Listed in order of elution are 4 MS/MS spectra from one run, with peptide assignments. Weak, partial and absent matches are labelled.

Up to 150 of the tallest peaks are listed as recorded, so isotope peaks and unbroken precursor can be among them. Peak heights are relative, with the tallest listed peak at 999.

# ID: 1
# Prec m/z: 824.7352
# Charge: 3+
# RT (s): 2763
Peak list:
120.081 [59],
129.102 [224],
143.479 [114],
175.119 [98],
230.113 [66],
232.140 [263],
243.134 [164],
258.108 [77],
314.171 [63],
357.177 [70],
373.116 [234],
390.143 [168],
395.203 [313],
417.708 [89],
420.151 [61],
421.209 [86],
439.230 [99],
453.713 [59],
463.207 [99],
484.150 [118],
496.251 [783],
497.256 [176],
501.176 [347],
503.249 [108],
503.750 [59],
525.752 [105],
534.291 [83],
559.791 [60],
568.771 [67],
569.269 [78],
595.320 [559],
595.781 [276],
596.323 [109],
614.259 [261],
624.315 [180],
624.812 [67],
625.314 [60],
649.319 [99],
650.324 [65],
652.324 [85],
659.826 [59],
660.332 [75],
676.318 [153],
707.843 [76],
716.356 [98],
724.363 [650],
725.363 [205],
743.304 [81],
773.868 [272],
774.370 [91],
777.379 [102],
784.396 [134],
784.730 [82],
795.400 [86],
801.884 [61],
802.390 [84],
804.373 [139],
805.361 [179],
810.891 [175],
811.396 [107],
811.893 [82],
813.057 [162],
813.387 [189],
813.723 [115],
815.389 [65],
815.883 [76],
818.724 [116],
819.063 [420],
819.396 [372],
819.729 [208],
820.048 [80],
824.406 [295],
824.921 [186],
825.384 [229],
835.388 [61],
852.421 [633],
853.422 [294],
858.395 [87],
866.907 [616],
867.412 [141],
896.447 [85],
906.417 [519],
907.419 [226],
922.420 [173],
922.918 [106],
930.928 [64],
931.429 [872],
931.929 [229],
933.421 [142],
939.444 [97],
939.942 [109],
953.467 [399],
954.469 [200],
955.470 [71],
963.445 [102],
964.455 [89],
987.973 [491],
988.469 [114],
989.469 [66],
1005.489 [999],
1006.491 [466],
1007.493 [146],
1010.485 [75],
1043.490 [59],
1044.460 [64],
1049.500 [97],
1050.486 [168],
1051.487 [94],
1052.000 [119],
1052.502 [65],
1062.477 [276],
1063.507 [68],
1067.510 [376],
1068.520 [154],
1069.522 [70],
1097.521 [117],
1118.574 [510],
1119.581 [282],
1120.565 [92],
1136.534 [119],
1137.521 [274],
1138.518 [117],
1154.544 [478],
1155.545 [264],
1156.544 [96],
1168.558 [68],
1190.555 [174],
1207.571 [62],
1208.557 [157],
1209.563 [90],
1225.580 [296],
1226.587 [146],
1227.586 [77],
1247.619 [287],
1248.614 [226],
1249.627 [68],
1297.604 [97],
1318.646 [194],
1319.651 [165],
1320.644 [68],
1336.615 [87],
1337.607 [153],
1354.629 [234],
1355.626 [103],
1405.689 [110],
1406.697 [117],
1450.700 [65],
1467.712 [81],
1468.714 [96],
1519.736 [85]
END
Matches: unassigned
Observed mass: 2471.184 Da

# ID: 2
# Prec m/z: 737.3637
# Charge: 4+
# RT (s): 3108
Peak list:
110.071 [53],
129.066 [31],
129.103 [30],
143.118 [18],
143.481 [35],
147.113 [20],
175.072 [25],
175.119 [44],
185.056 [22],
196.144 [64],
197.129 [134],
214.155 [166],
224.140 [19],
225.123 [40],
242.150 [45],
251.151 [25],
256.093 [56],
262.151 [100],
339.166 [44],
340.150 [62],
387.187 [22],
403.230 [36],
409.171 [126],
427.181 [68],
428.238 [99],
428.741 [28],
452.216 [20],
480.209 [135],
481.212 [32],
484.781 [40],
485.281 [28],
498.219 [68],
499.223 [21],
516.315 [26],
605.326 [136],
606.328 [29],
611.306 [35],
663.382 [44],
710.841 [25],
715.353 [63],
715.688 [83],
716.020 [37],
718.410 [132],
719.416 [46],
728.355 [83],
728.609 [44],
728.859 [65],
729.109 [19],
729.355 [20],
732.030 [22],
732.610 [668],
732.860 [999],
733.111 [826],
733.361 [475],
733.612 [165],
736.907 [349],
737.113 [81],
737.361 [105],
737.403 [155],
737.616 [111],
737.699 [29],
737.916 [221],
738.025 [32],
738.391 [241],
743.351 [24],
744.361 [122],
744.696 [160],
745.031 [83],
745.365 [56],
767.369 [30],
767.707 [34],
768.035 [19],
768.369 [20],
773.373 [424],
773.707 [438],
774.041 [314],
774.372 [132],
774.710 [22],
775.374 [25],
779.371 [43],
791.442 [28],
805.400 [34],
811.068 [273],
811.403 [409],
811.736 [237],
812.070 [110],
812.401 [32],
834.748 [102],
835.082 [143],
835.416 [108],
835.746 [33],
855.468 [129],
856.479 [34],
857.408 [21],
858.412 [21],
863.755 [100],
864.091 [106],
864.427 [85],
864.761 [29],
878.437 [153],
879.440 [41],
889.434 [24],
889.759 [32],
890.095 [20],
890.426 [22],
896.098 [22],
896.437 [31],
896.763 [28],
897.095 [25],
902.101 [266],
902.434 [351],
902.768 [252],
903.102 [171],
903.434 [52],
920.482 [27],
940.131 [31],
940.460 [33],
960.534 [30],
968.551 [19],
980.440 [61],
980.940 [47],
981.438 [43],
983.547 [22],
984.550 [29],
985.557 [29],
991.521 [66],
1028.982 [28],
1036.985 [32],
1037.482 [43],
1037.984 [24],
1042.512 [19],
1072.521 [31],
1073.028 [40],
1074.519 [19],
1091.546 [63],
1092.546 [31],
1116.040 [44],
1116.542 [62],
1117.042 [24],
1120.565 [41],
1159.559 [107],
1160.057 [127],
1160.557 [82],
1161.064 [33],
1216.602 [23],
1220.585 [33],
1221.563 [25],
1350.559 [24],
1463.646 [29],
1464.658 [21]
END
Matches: {"QIDSALSSGTVMRDSNGEEIHLTLESR via the M+1 peak": "near certain, 99%"}
PTMs: none
Calculated monoisotopic mass: 2944.4196 Da
Bond coverage: 14 of 26
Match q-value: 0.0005
Taxon: Caenorhabditis elegans
Observed mass: 2945.426 Da (M+1 peak)
Labelled peaks: 175.12: y1, 262.15: y2, 605.33: y5, 718.41: y6, 855.47: y7, 428.24: y7++, 968.55: y8, 484.78: y8++, 878.44: y15++, 1072.52: y19++, 1116.04: y20++, 744.36: y20+++, 1159.56: y21++, 773.37: y21+++, 811.07: y22+++, 834.75: y23+++, 863.76: y24+++, 902.10: y25+++, 242.15: b2, 743.35: b21+++, 224.14: b2-H2O, 225.12: b2-NH3, 339.17: b3-H2O, 340.15: b3-NH3, 427.18: b4-NH3, 498.22: b5-NH3, 611.31: b6-NH3, 1042.51: b11-NH3, 980.44: b19-H2O++, 1036.99: b20-H2O++, 214.16: a2, 732.61: precursor-H2O++++, 732.86: precursor-NH3++++, 737.11: precursor++++, 175.07: internal SS, 251.15: internal IH, 387.19: internal IDSA, 110.07: immonium H, 428.74: y7++ isotope, 485.28: y8++ isotope, 499.22: b5-NH3 isotope, 606.33: y5 isotope, 719.42: y6 isotope, 733.11: precursor-NH3++++ isotope, 733.36: precursor-NH3++++ 2nd isotope, 733.61: precursor-NH3++++ 3rd isotope, 737.36: precursor++++ isotope, 737.62: precursor++++ 2nd isotope, 744.70: y20+++ isotope, 745.03: y20+++ 2nd isotope, 745.37: y20+++ 3rd isotope, 773.71: y21+++ isotope, 774.04: y21+++ 2nd isotope, 774.37: y21+++ 3rd isotope, 811.40: y22+++ isotope, 811.74: y22+++ 2nd isotope, 812.07: y22+++ 3rd isotope, 835.08: y23+++ isotope, 835.42: y23+++ 2nd isotope, 835.75: y23+++ 3rd isotope, 856.48: y7 isotope, 864.09: y24+++ isotope, 864.43: y24+++ 2nd isotope, 864.76: y24+++ 3rd isotope, 902.43: y25+++ isotope, 902.77: y25+++ 2nd isotope, 903.10: y25+++ 3rd isotope, 980.94: b19-H2O++ isotope, 981.44: b19-H2O++ 2nd isotope, 1037.48: b20-H2O++ isotope, 1037.98: b20-H2O++ 2nd isotope, 1073.03: y19++ isotope, 1116.54: y20++ isotope, 1117.04: y20++ 2nd isotope, 1160.06: y21++ isotope, 1160.56: y21++ 2nd isotope, 1161.06: y21++ 3rd isotope

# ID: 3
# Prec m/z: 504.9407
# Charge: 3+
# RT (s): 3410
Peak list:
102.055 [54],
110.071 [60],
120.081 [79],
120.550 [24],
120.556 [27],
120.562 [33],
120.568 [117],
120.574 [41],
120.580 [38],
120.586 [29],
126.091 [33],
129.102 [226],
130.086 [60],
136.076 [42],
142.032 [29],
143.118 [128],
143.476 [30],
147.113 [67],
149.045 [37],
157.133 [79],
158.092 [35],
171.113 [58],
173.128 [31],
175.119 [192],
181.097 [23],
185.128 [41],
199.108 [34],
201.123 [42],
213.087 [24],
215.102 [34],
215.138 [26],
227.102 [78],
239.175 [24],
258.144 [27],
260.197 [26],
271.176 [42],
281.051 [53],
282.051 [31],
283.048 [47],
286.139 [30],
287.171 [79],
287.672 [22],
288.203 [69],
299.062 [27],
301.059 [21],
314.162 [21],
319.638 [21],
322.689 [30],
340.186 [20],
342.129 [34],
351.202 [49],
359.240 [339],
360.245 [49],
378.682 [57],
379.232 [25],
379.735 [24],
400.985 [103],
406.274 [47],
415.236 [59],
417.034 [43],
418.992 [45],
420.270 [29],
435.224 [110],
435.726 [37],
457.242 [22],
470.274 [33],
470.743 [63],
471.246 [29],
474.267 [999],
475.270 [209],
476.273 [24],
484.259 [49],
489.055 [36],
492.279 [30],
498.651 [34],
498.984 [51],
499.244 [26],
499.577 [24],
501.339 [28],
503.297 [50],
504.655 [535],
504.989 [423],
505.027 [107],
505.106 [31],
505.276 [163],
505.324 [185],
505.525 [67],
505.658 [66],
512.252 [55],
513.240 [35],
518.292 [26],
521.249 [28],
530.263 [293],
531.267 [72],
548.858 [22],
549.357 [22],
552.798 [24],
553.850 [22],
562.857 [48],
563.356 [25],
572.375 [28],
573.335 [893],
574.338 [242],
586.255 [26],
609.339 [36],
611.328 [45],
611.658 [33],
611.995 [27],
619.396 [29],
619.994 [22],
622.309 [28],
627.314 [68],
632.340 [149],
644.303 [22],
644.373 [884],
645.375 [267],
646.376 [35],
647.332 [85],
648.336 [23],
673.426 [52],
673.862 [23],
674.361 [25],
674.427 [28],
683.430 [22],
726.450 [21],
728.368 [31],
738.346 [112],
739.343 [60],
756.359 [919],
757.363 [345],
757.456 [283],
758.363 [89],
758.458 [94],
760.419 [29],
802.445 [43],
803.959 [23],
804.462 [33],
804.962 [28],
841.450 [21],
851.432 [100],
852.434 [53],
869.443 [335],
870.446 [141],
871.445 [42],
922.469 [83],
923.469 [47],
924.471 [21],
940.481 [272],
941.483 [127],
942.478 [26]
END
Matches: {"(+42.01)-KLMDPELAVDALR": "toss-up, 45%"}
Observed mass: 1511.800 Da
Labelled peaks: 175.12: y1, 288.20: y2, 359.24: y3, 474.27: y4, 573.34: y5, 287.17: y5++, 644.37: y6, 322.69: y6++, 757.46: y7, 379.23: y7++, 492.28: y9++, 171.11: b1, 415.24: b3, 530.26: b4, 627.31: b5, 314.16: b5++, 756.36: b6, 378.68: b6++, 869.44: b7, 435.22: b7++, 940.48: b8, 470.74: b8++, 158.09: y1-NH3, 271.18: y2-NH3, 457.24: y4-NH3, 512.25: b4-H2O, 513.24: b4-NH3, 738.35: b6-H2O, 851.43: b7-H2O, 922.47: b8-H2O, 143.12: a1, 728.37: a6, 841.45: a7, 157.13: internal LA-CO, 185.13: internal LA, 199.11: internal PE-CO, 213.09: internal DP, 215.10: internal VD, 227.10: internal PE, 286.14: internal AVD, 340.19: internal PEL, 342.13: internal DPE, 102.06: immonium E, 287.67: y5++ isotope, 360.25: y3 isotope, 379.74: y7++ isotope, 435.73: b7++ isotope, 471.25: b8++ isotope, 475.27: y4 isotope, 476.27: y4 2nd isotope, 531.27: b4 isotope, 574.34: y5 isotope, 645.38: y6 isotope, 646.38: y6 2nd isotope, 739.34: b6-H2O isotope, 757.36: b6 isotope, 758.36: b6 2nd isotope, 758.46: y7 isotope, 852.43: b7-H2O isotope, 870.45: b7 isotope, 871.45: b7 2nd isotope, 923.47: b8-H2O isotope, 924.47: b8-H2O 2nd isotope, 941.48: b8 isotope

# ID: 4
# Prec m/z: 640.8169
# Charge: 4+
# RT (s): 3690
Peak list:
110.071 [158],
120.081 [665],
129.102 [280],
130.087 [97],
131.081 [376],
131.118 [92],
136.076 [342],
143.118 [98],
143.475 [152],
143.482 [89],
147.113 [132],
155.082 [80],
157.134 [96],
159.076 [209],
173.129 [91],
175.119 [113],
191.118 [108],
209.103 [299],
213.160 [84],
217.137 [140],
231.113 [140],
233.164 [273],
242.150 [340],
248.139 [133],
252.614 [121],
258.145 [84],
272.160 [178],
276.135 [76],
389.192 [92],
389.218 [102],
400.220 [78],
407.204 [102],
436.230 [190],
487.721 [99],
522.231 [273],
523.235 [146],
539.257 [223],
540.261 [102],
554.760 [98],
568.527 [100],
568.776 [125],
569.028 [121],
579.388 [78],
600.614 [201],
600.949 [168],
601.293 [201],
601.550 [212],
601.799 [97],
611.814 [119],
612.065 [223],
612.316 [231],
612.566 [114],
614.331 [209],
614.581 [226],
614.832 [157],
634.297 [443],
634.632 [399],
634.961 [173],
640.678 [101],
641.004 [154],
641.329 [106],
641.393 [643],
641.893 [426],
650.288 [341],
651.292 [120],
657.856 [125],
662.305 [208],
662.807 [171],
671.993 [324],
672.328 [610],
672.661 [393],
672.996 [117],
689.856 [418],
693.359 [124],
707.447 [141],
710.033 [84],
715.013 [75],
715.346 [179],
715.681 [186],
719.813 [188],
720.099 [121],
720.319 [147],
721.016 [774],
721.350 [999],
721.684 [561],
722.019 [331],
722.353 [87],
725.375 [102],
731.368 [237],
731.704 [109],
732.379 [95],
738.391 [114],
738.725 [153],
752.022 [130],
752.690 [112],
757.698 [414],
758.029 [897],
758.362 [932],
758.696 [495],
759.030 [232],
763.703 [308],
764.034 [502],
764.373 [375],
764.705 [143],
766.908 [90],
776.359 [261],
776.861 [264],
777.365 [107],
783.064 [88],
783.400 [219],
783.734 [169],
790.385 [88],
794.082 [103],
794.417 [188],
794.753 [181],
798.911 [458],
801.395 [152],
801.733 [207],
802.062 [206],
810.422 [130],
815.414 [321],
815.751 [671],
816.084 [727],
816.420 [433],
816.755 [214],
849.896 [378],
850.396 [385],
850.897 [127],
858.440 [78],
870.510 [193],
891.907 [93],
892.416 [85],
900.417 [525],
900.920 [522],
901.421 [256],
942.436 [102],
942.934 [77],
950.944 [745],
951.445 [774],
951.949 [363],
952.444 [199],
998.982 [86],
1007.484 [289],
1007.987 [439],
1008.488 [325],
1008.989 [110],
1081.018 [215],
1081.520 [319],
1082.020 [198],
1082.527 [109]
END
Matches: {"SAIQFLTTFLDNNRH(+57.02)GHDFNR": "long shot, 30%", "SAIQFLTTFLDNNRHGH(+57.02)DFNR": "long shot, 30%", "SAIQFLTTFLDNNRHGHD(+57.02)FNR": "long shot, 10%"}
Same sequence; the site is what is uncertain.
Observed mass: 2559.238 Da
Labelled peaks (top candidate): 175.12: y1, 436.23: y3, 276.14: y4++, 662.31: y10++, 719.81: y11++, 776.36: y12++, 849.90: y13++, 900.42: y14++, 600.61: y14+++, 950.94: y15++, 634.30: y15+++, 1007.48: y16++, 671.99: y16+++, 1081.02: y17++, 721.02: y17+++, 763.70: y18+++, 801.40: y19+++, 159.08: b2, 272.16: b3, 400.22: b4, 758.03: b19+++, 539.26: y8-H2O++, 891.91: y14-NH3++, 942.44: y15-NH3++, 131.08: a2, 389.22: internal IQF, 110.07: immonium H, 120.08: immonium F, 600.95: y14+++ isotope, 634.63: y15+++ isotope, 634.96: y15+++ 2nd isotope, 662.81: y10++ isotope, 672.33: y16+++ isotope, 672.66: y16+++ 2nd isotope, 673.00: y16+++ 3rd isotope, 720.32: y11++ isotope, 721.35: y17+++ isotope, 721.68: y17+++ 2nd isotope, 722.02: y17+++ 3rd isotope, 758.36: b19+++ isotope, 758.70: b19+++ 2nd isotope, 759.03: b19+++ 3rd isotope, 764.03: y18+++ isotope, 764.37: y18+++ 2nd isotope, 764.71: y18+++ 3rd isotope, 776.86: y12++ isotope, 777.37: y12++ 2nd isotope, 801.73: y19+++ isotope, 802.06: y19+++ 2nd isotope, 850.40: y13++ isotope, 850.90: y13++ 2nd isotope, 892.42: y14-NH3++ isotope, 900.92: y14++ isotope, 901.42: y14++ 2nd isotope, 942.93: y15-NH3++ isotope, 951.45: y15++ isotope, 951.95: y15++ 2nd isotope, 952.44: y15++ 3rd isotope, 1007.99: y16++ isotope, 1008.49: y16++ 2nd isotope, 1008.99: y16++ 3rd isotope, 1081.52: y17++ isotope, 1082.02: y17++ 2nd isotope, 1082.53: y17++ 3rd isotope

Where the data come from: Source species: Caenorhabditis elegans. Sample conditions: treatment: BS3 cross-linking; dose: 0.5 mM BS3; extract: in-gel trypsin digest of cross-linked bands. Protease: trypsin. The data come from Orbitrap Ascend.